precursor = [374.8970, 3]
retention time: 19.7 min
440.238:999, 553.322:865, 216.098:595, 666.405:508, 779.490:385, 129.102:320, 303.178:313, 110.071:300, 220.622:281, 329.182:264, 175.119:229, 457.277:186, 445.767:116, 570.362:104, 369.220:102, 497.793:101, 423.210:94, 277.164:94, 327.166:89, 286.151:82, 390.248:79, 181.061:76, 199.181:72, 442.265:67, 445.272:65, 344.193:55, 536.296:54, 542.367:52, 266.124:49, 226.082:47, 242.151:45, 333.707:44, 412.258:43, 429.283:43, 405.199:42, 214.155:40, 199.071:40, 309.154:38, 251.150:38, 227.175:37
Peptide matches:
* KSQLIIHQR (likely)
* KSQLLLHQR (unlikely)
Peak assignments (best match):
imm H	110.07
y1	175.12
int(LI-CO)	199.18
int(QL-CO)	214.16
int(SQ)	216.10
y3(2+)	220.62
int(LI)	227.18
int(QL)	242.15
int(IH)	251.15
int(HQ)	266.12
y4(2+)	277.16
y2-NH3	286.15
y2	303.18
b3-NH3	327.17
int(SQL)	329.18
y5(2+)	333.71
b3	344.19
p-NH3(3+)	369.22
y6(2+)	390.25
y3-NH3	423.21
a4	429.28
y3	440.24
int(SQLI)	442.27
y7-NH3(2+)	445.77
b4	457.28
y8(2+)	497.79
y4-NH3	536.30
a5	542.37
y4	553.32
b5	570.36
y5	666.41
y6	779.49

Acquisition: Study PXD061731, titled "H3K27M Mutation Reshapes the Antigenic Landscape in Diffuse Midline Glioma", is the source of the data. Species of origin: Homo sapiens. Experimental condition: strain: BT245; material: cells; genotype: H3K27M knockout (mutant H3F3A allele disrupted); health: diffuse midline glioma, H3K27-altered; treatment: untreated; medium: tumour stem medium; extract: HLA class I immunoprecipitation (W6/32). Take into account that no protease digestion was applied to these peptides. Instrument used: Orbitrap Exploris 480. Fragmentation used: HCD.